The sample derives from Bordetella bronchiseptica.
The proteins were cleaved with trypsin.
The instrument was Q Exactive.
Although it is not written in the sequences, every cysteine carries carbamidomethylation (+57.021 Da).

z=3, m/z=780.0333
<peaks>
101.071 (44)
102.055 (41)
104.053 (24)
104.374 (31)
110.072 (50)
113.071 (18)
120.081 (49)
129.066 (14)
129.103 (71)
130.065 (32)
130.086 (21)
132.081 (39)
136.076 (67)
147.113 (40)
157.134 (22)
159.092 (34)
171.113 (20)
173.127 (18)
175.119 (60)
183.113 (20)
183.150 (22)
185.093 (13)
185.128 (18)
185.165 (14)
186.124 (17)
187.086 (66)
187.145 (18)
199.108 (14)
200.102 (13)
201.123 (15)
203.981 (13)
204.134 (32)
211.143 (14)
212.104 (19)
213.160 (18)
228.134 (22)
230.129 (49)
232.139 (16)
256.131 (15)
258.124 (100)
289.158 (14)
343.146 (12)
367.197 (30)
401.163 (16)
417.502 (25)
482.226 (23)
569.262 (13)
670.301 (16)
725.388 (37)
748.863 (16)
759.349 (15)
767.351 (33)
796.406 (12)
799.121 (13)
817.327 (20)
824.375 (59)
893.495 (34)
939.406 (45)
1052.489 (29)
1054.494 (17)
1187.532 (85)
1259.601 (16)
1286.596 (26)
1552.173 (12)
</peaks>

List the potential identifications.
AWIEERGDTEVLDGPTSDYGK, probability 0.99

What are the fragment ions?
- y1 +K, 147.113
- y2 +G, 204.134
- y3 +Y, 367.197
- y4 +D, 482.226
- y5 +S, 569.262
- y6 +T, 670.301
- y7 +P, 767.351
- y8 +G, 824.375
- y9 +D, 939.406
- y10 +L, 1052.489
- b2 +AW, 258.124
- b10, 1187.532
- b11 +V, 1286.596
- y1-H2O, 129.103
- y1-NH3, 130.086
- y2-H2O, 186.124
- b13-H2O 2+, 748.863
- a2, 230.129
- internal-GPT, 256.131
- immonium E, 102.055
- immonium Y, 136.076
- immonium W, 159.092

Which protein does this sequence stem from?
Phosphomethylpyrimidine synthase (thiC, Q7WQM6), residues 89 to 109.